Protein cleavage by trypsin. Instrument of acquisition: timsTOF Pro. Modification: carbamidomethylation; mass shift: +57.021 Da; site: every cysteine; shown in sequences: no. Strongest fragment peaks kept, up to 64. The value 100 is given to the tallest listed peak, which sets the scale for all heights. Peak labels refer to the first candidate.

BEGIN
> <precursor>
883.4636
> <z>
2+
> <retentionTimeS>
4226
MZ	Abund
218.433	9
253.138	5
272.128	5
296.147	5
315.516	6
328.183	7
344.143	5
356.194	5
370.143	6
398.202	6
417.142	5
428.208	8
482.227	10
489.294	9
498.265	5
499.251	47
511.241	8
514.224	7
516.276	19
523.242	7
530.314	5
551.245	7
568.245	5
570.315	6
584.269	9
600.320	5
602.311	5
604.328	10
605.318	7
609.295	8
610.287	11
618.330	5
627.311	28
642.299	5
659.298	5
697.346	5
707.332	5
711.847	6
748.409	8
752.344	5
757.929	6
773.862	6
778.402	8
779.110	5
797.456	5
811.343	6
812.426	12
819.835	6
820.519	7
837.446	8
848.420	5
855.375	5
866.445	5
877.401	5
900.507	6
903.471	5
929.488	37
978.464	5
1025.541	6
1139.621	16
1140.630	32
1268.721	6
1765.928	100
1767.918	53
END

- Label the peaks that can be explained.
  272.128 → b3
344.143 → internal LDD
356.194 → internal NLQ
417.142 → internal DDW
482.227 → b5-NH3
489.294 → y3
499.251 → b5
570.315 → y9²⁺
604.328 → y4
609.295 → b6-H2O
610.287 → b6-NH3
627.311 → b6
707.332 → b7-NH3
812.426 → y13²⁺
837.446 → b8
929.488 → y7
1025.541 → y8-NH3
1139.621 → y9
1765.928 → precursor

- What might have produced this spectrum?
  1. AAENLQPLPLDDWKR	99%

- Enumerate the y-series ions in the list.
  y3, y4, y7, y9 and y13.

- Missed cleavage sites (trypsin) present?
  The enzyme failed to cut after K14, giving a count of 1.

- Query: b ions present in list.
  b3, b5, b6 and b8.

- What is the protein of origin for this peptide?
  Eukaryotic translation initiation factor 3 subunit H (eif3h, Q9UT48), residues 297 to 311.